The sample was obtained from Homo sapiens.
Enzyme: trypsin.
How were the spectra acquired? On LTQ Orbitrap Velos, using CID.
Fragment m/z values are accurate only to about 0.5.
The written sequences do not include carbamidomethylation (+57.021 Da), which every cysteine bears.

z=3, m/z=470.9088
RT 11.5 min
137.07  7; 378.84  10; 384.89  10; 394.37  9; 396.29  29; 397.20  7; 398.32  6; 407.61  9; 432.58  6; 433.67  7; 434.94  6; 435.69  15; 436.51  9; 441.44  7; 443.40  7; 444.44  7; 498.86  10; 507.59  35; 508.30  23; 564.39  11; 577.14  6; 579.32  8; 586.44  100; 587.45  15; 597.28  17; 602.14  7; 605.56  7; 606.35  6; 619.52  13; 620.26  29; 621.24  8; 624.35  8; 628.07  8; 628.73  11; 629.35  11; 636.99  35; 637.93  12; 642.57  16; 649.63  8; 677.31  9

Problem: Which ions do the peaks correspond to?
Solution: 137.07 -> y1-H2O | 396.29 -> y7++ | 407.61 -> b8++ | 498.86 -> b10-H2O++ | 507.59 -> b10++ | 564.39 -> b11++ | 579.32 -> y5-H2O | 597.28 -> y5 | 620.26 -> b6 | 621.24 -> b6 isotope | 628.73 -> b12++ | 677.31 -> b7

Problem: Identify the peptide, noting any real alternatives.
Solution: R[Label:13C(6)15N(4)]GPPSDGHEALEK[Label:13C(6)15N(2)] (high)